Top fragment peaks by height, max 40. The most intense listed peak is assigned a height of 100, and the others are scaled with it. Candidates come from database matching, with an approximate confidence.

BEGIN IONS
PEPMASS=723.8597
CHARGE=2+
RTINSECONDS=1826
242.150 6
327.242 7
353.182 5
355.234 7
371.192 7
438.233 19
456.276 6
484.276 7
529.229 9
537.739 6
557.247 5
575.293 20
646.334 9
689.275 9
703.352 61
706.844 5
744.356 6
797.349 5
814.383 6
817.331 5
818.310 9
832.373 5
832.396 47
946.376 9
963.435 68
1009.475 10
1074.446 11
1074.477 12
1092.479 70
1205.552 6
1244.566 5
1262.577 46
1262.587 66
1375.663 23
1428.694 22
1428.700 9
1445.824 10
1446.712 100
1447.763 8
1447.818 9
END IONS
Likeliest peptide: AIGLEMEGAHYQK
Est. probability: 99%
PTMs: none
Monoisotopic mass: 1445.6973 Da
Mass error: +5.2 ppm
Cleavages seen: 10 of 12
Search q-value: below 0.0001
Precursor neutral mass: 1445.705 Da
Residues the ladder does not order: Y11-K13
Annotated peaks: 438.233 y3 +YQK | 575.293 y4 +H | 646.334 y5 +A | 703.352 y6 +G | 832.396 y7 +E | 963.435 y8 +M | 1092.479 y9 +E | 1205.552 y10 +L | 1262.587 y11 +G | 1375.663 y12 +I | 242.150 b3 +AIG | 355.234 b4 +L | 484.276 b5 +E | 744.356 b7 +ME | 1009.475 b10 +GAH | 814.383 y7-H2O | 1074.477 y9-H2O | 537.739 y9-H2O²⁺ | 1244.566 y11-H2O | 1446.712 p

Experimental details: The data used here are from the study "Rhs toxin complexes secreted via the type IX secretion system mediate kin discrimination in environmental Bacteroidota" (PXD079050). Sample organism: Chryseobacterium nematophagum. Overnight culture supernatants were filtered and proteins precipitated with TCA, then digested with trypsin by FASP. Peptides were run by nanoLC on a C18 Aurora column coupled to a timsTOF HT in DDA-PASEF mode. Conditions of this sample: material: culture supernatant (secreted proteins); time: overnight culture; extract: TCA precipitation. Digested with trypsin. Source instrument: timsTOF HT.